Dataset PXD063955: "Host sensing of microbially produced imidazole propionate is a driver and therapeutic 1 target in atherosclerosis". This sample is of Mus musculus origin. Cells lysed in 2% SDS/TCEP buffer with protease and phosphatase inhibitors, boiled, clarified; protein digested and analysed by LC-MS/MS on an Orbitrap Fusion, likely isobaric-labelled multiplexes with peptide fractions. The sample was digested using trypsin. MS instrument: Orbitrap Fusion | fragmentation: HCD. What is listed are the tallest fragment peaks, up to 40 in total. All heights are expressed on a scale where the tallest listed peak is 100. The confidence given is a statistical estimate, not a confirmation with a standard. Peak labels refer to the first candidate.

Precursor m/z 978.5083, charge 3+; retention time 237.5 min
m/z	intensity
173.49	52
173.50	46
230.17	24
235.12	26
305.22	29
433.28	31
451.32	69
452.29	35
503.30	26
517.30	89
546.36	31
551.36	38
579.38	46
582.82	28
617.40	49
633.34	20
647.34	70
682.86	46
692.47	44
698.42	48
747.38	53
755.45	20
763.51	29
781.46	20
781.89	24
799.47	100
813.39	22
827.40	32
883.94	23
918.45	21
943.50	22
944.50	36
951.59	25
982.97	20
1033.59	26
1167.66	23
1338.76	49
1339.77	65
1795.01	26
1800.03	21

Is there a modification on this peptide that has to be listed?
Yes. What should be reported: a TMTpro tag on the N-terminus, carbamidomethylation on C11 and a TMTpro tag on K20.

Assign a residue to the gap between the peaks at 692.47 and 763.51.
The match is alanine (A): gap 71.04, residue mass 71.04.

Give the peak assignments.
235.12 = internal PH, 305.22 = cleaved tag, 451.32 = y1, 452.29 = b1, 517.30 = b6 2+, 551.36 = b2, 579.38 = y2, 582.82 = b7 2+, 647.34 = b8 2+, 682.86 = b9 2+, 692.47 = y3, 698.42 = b3, 747.38 = b10 2+, 763.51 = y4, 781.46 = b4-H2O, 799.47 = b4, 827.40 = b11 2+, 883.94 = b12 2+, 918.45 = b13-H2O 2+, 951.59 = y6, 982.97 = b14-H2O 2+, 1033.59 = b6, 1167.66 = y8

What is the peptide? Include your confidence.
(+304.21)-FVFTPHMEAEC(+57.02)LSESTALQK(+304.21) (prob. 0.99)

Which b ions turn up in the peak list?
b1, b2, b3, b4, b6, b7, b8, b9, b10, b11 and b12.

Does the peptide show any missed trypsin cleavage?
Count: 0.